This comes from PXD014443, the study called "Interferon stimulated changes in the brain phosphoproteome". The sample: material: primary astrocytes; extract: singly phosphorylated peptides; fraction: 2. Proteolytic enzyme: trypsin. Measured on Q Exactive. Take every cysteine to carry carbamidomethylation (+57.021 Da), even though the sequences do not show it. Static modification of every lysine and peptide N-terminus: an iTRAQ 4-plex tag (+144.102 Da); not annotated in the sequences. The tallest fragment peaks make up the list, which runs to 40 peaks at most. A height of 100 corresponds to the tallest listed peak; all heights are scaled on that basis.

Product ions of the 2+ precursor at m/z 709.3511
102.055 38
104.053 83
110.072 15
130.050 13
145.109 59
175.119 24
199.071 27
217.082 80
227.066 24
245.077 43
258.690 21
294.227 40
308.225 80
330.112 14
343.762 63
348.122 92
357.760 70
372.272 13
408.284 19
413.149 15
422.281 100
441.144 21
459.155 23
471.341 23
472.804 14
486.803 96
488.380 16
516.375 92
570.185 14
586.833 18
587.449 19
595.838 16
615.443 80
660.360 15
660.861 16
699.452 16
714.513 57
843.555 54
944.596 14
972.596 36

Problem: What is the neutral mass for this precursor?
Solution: M = (m/z − 1.00728) × 2 = 1416.688 Da.

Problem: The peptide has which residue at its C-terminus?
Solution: Glutamate, i.e. E.

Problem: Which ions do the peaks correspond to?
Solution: 516.375 b2, 615.443 b3, 714.513 b4, 357.760 b4^2+, 843.555 b5, 422.281 b5^2+, 972.596 b6, 486.803 b6^2+, 130.050 y1-18, 217.082 y2-98, 348.122 y3-98, 586.833 b8-98^2+, 488.380 a2, 587.449 a3, 944.596 a6, 660.360 precursor-98^2+, 372.272 KV internal, 471.341 KVV internal, 102.055 Imm-E, 104.053 Imm-M, 145.109 cleaved tag, 660.861 precursor-98^2+ iso1

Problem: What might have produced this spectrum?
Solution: VKVVEEMS[Phospho]E - 0.99

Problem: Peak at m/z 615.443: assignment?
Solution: m/z 615.443 corresponds to b3, i.e. the first 3 residues (VKV), charge 1+.

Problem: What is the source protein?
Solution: H/ACA ribonucleoprotein complex subunit DKC1 (Dkc1, Q9ESX5), residues 501 to 509.

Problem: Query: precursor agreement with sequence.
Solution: The calculated m/z comes out at 709.3480, for an error of +4.3 ppm.